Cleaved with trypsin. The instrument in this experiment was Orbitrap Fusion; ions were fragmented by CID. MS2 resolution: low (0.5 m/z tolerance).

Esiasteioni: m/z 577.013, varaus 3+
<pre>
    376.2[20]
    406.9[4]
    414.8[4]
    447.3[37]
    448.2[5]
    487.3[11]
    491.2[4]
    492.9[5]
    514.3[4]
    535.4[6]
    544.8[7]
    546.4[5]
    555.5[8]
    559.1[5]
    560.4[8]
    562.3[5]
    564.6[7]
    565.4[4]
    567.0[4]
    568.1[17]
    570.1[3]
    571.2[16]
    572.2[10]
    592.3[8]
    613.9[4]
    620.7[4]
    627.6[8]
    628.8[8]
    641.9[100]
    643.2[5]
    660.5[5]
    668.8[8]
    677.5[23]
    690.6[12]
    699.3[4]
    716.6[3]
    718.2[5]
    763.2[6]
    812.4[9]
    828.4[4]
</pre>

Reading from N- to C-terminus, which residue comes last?
Lysine [K].

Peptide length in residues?
Number of residues: 11.

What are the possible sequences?
  (tmt)-VQELIQENVAK(tmt) (confident, 99%)

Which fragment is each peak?
376.2 -> y1, 447.3 -> y2, 546.4 -> y3, 660.5 -> y4, 699.3 -> b4, 812.4 -> b5, 641.9 -> b9(2+), 677.5 -> b10(2+), 571.2 -> parent-H2O(3+), 448.2 -> y2 isotope

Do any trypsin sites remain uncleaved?
None.

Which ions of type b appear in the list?
b4, b5, b9 and b10.

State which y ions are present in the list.
y1, y2, y3 and y4.